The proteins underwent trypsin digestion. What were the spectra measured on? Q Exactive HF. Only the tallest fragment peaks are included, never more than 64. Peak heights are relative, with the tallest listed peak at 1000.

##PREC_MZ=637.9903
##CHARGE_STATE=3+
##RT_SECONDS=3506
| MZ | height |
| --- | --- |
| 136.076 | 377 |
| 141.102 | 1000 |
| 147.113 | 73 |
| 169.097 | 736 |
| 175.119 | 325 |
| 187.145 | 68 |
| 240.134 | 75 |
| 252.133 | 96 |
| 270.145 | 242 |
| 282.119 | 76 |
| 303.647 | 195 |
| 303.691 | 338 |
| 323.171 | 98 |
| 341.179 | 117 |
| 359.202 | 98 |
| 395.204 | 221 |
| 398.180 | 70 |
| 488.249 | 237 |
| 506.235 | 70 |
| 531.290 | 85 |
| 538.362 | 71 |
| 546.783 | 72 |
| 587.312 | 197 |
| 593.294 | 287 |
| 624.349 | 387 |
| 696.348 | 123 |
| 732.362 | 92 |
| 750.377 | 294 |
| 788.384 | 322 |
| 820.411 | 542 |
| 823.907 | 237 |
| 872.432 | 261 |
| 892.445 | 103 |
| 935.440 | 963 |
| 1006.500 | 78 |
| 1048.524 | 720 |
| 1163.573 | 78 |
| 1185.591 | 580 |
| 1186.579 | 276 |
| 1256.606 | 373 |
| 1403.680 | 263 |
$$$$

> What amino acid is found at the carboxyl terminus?
The residue is arginine (R).

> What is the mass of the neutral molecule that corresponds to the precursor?
1910.949 Da, where the mass equals 3 times (m/z − 1.00728).

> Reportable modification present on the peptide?
No.

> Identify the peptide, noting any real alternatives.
{"PAPATAFAHLDSTTNLER": "99%"}

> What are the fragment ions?
141.102 a2 | 169.097 b2 | 175.119 y1 | 240.134 internal-APA | 252.133 internal-PAT-H2O | 270.145 internal-PAT | 341.179 internal-APAT | 488.249 internal-PATAF | 531.290 y4 | 546.783 b11++ | 593.294 y10++ | 788.384 y14++ | 820.411 y7 | 823.907 y15++ | 872.432 y16++ | 935.440 y8 | 1048.524 y9 | 1185.591 y10 | 1256.606 y11 | 1403.680 y12

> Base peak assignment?
The signal at m/z 141.102 is annotated a2: the first 2 residues (PA), charge 1+, minus CO.